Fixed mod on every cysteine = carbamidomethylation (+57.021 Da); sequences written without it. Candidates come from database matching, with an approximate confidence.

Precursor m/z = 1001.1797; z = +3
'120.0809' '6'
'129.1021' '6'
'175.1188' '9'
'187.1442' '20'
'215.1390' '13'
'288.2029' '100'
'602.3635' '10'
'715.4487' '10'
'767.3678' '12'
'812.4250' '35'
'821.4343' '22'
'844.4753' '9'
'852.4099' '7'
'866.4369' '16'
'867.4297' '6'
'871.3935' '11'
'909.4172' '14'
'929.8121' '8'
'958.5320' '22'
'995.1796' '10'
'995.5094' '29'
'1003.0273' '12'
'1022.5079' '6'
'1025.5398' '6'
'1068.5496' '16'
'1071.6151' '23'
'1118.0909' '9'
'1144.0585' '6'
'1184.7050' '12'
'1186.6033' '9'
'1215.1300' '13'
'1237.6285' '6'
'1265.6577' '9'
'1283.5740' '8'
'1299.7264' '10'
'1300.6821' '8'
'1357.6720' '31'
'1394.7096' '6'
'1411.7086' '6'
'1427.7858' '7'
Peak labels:
y1+	175.1188
y2+	288.2029
y5+	602.3635
y6+	715.4487
y7+	844.4753
y8+	958.5320
y9+	1071.6151
y10+	1184.7050
y11+	1299.7264
y12+	1427.7858
y18++	1068.5496
y19++	1118.0909
y20++	1186.6033
y21++	1215.1300
y22++	1265.6577
b2+	215.1390
b7+	767.3678
b8+	866.4369
b12+	1283.5740
b16++	909.4172
b18++	1022.5079
b20++	1144.0585
b24++	1357.6720
a2+	187.1442
parent-H2O+++	995.1796
parent-NH3+++	995.5094
Proposed peptide: TLEQTGHVSSENKYQDILNEIAKDIR (confidence 99%)
Calculated monoisotopic mass: 3000.5152 Da | Precursor error: +0.7 ppm | Backbone bonds with an ion: 17 of 25 | Protein match: Ras GTPase-activating-like protein IQGAP2 (IQGAP2, Q13576) | Precursor neutral mass: 3000.517 Da

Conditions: Origin (species): Homo sapiens. Proteome characterization of gland-confined prostate tumors and adjacent non-malignant prostate tissue from formalin-fixed paraffin-embedded radical prostatectomy specimens. Each tissue extract was quantified against a super-SILAC spike-in standard and fractionated by strong anion exchange into six fractions. This part of the dataset holds six tissue samples. Recorded for this sample: material: FFPE prostate tissue; extract: whole cell protein extract; method: super-SILAC spike-in, SAX fractionation, Q Exactive. The enzyme used for digestion was trypsin. Fragmented by HCD.